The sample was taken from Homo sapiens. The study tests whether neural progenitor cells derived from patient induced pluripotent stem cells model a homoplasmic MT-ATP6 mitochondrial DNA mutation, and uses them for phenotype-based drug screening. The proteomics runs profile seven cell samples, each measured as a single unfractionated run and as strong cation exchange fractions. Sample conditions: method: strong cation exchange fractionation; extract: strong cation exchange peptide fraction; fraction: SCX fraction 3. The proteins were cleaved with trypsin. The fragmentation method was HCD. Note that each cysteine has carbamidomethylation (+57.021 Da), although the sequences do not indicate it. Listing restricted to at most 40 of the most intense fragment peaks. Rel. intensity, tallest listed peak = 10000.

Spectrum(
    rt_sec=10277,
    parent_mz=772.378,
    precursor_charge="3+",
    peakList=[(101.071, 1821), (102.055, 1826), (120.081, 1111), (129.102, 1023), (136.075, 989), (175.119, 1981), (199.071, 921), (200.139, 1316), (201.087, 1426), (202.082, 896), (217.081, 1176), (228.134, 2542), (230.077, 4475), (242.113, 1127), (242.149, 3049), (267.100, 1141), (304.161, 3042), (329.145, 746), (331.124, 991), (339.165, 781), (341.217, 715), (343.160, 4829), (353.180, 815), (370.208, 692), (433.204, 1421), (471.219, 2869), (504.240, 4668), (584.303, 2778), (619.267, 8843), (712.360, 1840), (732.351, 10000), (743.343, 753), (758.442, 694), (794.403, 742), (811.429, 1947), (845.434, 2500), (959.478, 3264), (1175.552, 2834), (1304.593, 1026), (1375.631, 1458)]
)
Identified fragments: 175.119 [y1 +R], 304.161 [y2 +E], 433.204 [y3 +E], 504.240 [y4 +A], 619.267 [y5 +D], 732.351 [y6 +L], 845.434 [y7 +L], 959.478 [y8 +N], 1175.552 [y10 +SE], 1304.593 [y11 +E], 1375.631 [y12 +A], 230.077 [b2 +ND], 343.160 [b3 +L], 471.219 [b4 +Q], 584.303 [b5 +L], 712.360 [b6 +Q], 811.429 [b7 +V], 743.343 [y13-H2O++], 794.403 [b7-NH3], 202.082 [a2], 199.071 [ES-H2O internal], 200.139 [QV-CO internal], 201.087 [AE internal], 217.081 [ES internal], 228.134 [QV internal], 242.149 [LQ internal], 329.145 [QAE internal], 331.124 [SEN internal], 341.217 [LQV internal], 370.208 [QLQ internal], 101.071 [immonium Q], 102.055 [immonium E]
Peptide candidates:
1. NDLQLQVQAESENLLDAEER selected as M+1 | 90%
Modifications: none; Bond coverage: 17 of 19; Protein match: Myosin-3 (MYH3, P11055); Location: 886-905; Taxon: Homo sapiens; Observed mass: 2314.112 Da (M+1 peak); Stretches of unproven order: N1-D2, S11-E12